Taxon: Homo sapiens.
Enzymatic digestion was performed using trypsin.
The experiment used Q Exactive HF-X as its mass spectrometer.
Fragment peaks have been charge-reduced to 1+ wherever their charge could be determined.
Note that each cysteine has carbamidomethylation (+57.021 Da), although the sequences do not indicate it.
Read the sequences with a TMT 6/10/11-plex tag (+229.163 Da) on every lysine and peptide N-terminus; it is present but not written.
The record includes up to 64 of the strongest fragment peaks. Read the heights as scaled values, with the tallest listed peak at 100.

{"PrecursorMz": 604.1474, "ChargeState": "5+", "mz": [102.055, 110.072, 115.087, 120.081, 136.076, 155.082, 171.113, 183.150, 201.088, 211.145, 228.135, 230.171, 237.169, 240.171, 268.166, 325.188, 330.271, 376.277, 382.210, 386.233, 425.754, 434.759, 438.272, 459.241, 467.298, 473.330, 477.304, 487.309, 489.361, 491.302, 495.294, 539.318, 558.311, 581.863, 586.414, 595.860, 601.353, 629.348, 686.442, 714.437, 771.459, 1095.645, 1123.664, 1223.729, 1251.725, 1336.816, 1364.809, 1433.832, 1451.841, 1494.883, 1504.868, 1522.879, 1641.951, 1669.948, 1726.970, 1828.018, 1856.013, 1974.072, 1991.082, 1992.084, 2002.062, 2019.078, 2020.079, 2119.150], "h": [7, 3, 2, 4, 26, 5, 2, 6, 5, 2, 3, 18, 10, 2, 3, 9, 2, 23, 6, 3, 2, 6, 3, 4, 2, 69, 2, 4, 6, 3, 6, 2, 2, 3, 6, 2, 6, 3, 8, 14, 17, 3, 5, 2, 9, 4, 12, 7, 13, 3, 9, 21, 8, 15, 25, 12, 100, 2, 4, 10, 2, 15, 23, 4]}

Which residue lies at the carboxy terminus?
Lysine (K).

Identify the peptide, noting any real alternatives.
NDVAHKQLSAFGEYVAEILPK (99%)

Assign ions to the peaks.
imm(E) = 102.055, imm(H) = 110.072, imm(F) = 120.081, imm(Y) = 136.076, int VA = 171.113, int LP-28 = 183.150, int AE = 201.088, int LP = 211.145, intact tag = 230.171, y2^2 = 237.169, y1 = 376.277, b2 = 459.241, y2 = 473.330, b3 = 558.311, y3 = 586.414, a4 = 601.353, b4 = 629.348, int KQLS = 686.442, b6 = 1123.664, a7 = 1223.729, b7 = 1251.725, a8 = 1336.816, b8 = 1364.809, b9-18 = 1433.832, b9 = 1451.841, a10 = 1494.883, b10-18 = 1504.868, b10 = 1522.879, a11 = 1641.951, b11 = 1669.948, b12 = 1726.970, a13 = 1828.018, b13 = 1856.013, a14 = 1991.082, b14-17 = 2002.062, b14 = 2019.078, b14+i = 2020.079

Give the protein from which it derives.
NADH dehydrogenase [ubiquinone] iron-sulfur protein 3, mitochondrial (NDUFS3, O75489), residues 51 to 71.